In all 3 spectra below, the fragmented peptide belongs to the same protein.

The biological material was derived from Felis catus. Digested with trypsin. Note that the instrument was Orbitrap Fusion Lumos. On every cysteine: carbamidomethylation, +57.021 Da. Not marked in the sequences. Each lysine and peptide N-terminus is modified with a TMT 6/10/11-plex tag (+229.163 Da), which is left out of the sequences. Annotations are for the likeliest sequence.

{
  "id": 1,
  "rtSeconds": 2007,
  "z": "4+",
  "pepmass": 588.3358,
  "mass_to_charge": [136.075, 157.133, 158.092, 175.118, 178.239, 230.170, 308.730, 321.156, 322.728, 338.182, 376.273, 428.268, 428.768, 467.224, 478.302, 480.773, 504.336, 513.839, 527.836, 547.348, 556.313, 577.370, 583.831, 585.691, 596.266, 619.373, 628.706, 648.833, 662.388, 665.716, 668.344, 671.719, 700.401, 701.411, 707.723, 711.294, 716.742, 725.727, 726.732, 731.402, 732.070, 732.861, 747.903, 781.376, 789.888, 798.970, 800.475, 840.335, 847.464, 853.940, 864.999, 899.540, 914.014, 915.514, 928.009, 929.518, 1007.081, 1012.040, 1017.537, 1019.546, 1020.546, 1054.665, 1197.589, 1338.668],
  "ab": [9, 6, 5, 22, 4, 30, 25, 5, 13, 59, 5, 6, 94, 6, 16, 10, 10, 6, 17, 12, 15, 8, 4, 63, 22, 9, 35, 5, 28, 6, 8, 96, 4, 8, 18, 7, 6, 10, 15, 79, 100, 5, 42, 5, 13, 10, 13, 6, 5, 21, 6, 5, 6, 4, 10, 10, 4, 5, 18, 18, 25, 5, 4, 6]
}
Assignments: 175.118: y1 +R, 338.182: y2 +Y, 467.224: y3 +E, 596.266: y4 +E, 711.294: y5 +D, 840.335: y6 +E, 1197.589: y7 +K, 648.833: y8++ +V, 747.903: y10++ +VV, 853.940: y12++ +PD, 322.728: b2++ +GK, 428.768: b4++ +PD, 478.302: b5++ +V, 1054.665: b6 +V, 527.836: b6++, 577.370: b7++ +V, 504.336: b8+++ +K, 547.348: b9+++ +E, 585.691: b10+++ +D, 628.706: b11+++ +E, 1007.081: b12++ +E, 671.719: b12+++, 158.092: y1-NH3, 321.156: y2-NH3, 583.831: parent-H2O++++, 136.075: Imm-Y, 230.170: tag ion
Putative peptide: GKPDVVVKEDEEYR, confident

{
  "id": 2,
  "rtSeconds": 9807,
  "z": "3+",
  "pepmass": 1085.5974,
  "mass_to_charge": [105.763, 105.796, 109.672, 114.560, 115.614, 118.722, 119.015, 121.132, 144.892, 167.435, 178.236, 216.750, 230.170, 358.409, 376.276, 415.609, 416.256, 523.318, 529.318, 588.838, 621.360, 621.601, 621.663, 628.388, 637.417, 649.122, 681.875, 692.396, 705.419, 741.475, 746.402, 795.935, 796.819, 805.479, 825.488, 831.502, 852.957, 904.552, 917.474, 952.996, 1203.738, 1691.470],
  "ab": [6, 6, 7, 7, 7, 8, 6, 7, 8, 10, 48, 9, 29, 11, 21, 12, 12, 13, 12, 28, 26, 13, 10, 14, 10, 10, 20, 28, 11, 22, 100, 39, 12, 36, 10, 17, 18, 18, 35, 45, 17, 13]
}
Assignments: 376.276: y1 +K, 621.360: y3 +NM, 692.396: y4 +A, 805.479: y5 +L, 904.552: y6 +V, 1203.738: y9 +SLV, 831.502: b3 +KED, 416.256: b3++, 523.318: b5++ +IT, 588.838: b6++ +M, 681.875: b7++ +W, 746.402: b8++ +E, 795.935: b9++ +V, 852.957: b10++ +N, 917.474: b11++ +E, 952.996: b12++ +A, 230.170: tag ion
Putative peptide: KEDITMWEVNEAFSLVVLANMK, confident

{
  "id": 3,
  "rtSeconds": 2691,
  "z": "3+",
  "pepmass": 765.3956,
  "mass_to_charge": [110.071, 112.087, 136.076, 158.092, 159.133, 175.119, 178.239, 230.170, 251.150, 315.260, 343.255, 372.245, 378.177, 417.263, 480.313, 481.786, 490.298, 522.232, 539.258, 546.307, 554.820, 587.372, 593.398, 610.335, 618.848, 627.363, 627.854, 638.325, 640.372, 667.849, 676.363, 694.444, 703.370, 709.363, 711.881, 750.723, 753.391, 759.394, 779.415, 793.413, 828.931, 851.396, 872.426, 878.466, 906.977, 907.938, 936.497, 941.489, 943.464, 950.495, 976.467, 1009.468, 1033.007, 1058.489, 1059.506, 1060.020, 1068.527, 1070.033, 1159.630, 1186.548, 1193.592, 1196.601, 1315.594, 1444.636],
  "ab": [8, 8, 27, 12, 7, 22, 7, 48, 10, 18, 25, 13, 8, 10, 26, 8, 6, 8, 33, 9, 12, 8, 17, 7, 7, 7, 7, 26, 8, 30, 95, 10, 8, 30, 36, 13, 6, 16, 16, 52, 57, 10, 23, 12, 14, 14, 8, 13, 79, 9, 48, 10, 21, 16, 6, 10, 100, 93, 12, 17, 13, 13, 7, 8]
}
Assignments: 175.119: y1 +R, 539.258: y5, 638.325: y6 +V, 709.363: y7 +A, 872.426: y8 +Y, 943.464: y9 +A, 1058.489: y10 +D, 1186.548: y11 +Q, 1315.594: y12 +E, 1444.636: y13 +E, 851.396: y15++ +TR, 907.938: y16++ +I, 976.467: y17++ +H, 343.255: b1 +L, 480.313: b2 +H, 593.398: b3 +I, 694.444: b4 +T, 490.298: b6++ +RE, 554.820: b7++ +E, 618.848: b8++ +Q, 676.363: b9++ +D, 711.881: b10++ +A, 793.413: b11++ +Y, 828.931: b12++ +A, 878.466: b13++ +V, 906.977: b14++ +G, 950.495: b15++ +S, 158.092: y1-NH3, 378.177: y3-NH3, 522.232: y5-NH3, 417.263: b5-NH3++, 481.786: b6-NH3++, 546.307: b7-NH3++, 610.335: b8-NH3++, 667.849: b9-NH3++, 703.370: b10-NH3++, 941.489: b15-H2O++, 315.260: a1, 759.394: parent-H2O+++, 251.150: internal HI, 110.071: Imm-H, 112.087: Imm-R-NH3, 136.076: Imm-Y, 230.170: tag ion
Putative peptide: LHITREEQDAYAVGSYGR, confident

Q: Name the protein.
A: Acetyl-CoA acetyltransferase, mitochondrial (ACAT1, A0ABI7XE45).

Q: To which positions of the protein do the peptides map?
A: LHITREEQDAYAVGSYGR (204-221), GKPDVVVKEDEEYR (244-257), KEDITMWEVNEAFSLVVLANMK (344-365).

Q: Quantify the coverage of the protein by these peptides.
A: Out of 427 residues, 54; that is 13%.